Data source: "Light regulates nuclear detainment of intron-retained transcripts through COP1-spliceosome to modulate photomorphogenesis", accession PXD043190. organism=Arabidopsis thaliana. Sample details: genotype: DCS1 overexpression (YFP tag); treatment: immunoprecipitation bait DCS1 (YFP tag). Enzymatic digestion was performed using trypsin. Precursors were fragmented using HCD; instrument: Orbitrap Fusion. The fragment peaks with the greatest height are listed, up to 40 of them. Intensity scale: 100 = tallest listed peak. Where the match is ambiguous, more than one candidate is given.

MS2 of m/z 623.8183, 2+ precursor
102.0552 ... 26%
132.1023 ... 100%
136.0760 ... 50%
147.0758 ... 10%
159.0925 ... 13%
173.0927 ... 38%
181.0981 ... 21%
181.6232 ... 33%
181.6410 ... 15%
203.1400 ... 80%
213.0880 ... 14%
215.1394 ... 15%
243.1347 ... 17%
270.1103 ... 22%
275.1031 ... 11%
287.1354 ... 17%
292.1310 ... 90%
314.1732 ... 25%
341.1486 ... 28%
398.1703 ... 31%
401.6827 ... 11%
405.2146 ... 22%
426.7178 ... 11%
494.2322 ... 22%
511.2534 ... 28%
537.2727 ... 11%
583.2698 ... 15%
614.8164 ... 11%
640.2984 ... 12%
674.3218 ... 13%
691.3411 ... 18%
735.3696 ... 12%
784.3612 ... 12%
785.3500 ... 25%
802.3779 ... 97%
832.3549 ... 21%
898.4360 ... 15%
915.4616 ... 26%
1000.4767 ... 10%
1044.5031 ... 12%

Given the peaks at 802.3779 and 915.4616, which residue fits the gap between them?
Difference 113.0837, in line with leucine or isoleucine (L/I) (residue mass 113.0841).

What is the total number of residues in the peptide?
11 amino acid residues.

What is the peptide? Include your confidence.
YQIGPDQIEAL - 0.99

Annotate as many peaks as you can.
132.10 y1, 203.14 y2, 292.13 b2, 405.21 b3, 674.32 b6, 802.38 b7, 915.46 b8, 1044.50 b9, 314.17 y3-H2O, 275.10 b2-NH3, 784.36 b7-H2O, 785.35 b7-NH3, 898.44 b8-NH3, 614.82 parent-H2O++, 213.09 int. PD, 215.14 int. IE-CO, 243.13 int. IE, 270.11 int. GPD, 341.15 int. PDQ, 398.17 int. GPDQ, 102.06 immonium E, 136.08 immonium Y

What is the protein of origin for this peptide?
Eukaryotic translation initiation factor 3 subunit E (TIF3E1, Q9C5Z3), residues 124 to 134.

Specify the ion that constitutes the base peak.
m/z 132.1023: y1, the last residue (L), charge 1+.

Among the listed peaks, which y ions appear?
y1 and y2.